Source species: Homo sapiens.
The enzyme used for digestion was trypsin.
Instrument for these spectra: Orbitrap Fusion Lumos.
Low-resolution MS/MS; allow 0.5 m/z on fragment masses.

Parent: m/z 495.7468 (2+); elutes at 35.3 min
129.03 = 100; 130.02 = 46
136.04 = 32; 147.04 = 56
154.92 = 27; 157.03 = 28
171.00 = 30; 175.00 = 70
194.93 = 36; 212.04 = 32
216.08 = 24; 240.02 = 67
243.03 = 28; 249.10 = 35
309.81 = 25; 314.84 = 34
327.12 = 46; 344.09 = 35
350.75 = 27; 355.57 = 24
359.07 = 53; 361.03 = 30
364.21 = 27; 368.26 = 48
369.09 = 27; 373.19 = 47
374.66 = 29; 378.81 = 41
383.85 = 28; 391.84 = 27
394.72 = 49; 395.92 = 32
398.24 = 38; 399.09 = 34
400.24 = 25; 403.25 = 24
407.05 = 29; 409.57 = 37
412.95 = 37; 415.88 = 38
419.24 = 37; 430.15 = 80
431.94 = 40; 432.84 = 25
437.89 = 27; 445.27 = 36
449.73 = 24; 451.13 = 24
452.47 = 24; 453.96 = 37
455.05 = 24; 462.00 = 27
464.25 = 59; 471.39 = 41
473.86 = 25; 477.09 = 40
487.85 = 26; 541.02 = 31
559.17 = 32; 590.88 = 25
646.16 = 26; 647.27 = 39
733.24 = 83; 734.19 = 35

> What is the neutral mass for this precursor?
Multiplying (m/z − 1.00728) by 2 gives a neutral mass of 989.479 Da.

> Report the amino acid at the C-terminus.
Arginine, written R.

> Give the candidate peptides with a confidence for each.
EQSSEAALR (99%)

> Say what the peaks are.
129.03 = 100 [unknown]; 130.02 = 46 [unknown]
136.04 = 32 [unknown]; 147.04 = 56 [unknown]
154.92 = 27 [unknown]; 157.03 = 28 [y1-H2O]
171.00 = 30 [unknown]; 175.00 = 70 [y1]
194.93 = 36 [unknown]; 212.04 = 32 [unknown]
216.08 = 24 [unknown]; 240.02 = 67 [b2-H2O]
243.03 = 28 [unknown]; 249.10 = 35 [unknown]
309.81 = 25 [unknown]; 314.84 = 34 [unknown]
327.12 = 46 [unknown]; 344.09 = 35 [unknown]
350.75 = 27 [unknown]; 355.57 = 24 [unknown]
359.07 = 53 [y3]; 361.03 = 30 [unknown]
364.21 = 27 [unknown]; 368.26 = 48 [unknown]
369.09 = 27 [unknown]; 373.19 = 47 [unknown]
374.66 = 29 [unknown]; 378.81 = 41 [unknown]
383.85 = 28 [unknown]; 391.84 = 27 [unknown]
394.72 = 49 [unknown]; 395.92 = 32 [unknown]
398.24 = 38 [unknown]; 399.09 = 34 [unknown]
400.24 = 25 [unknown]; 403.25 = 24 [unknown]
407.05 = 29 [unknown]; 409.57 = 37 [unknown]
412.95 = 37 [unknown]; 415.88 = 38 [unknown]
419.24 = 37 [unknown]; 430.15 = 80 [y4]
431.94 = 40 [unknown]; 432.84 = 25 [unknown]
437.89 = 27 [unknown]; 445.27 = 36 [unknown]
449.73 = 24 [unknown]; 451.13 = 24 [unknown]
452.47 = 24 [unknown]; 453.96 = 37 [unknown]
455.05 = 24 [unknown]; 462.00 = 27 [unknown]
464.25 = 59 [unknown]; 471.39 = 41 [unknown]
473.86 = 25 [unknown]; 477.09 = 40 [unknown]
487.85 = 26 [unknown]; 541.02 = 31 [unknown]
559.17 = 32 [y5]; 590.88 = 25 [unknown]
646.16 = 26 [y6]; 647.27 = 39 [unknown]
733.24 = 83 [y7]; 734.19 = 35 [y7 iso1]

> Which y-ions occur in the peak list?
y1, y3, y4, y5, y6 and y7.

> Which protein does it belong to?
Trafficking protein particle complex subunit 10 (TRAPPC10, P48553), residues 847 to 855.

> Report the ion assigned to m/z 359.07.
m/z 359.07: y3, the last 3 residues (ALR), charge 1+.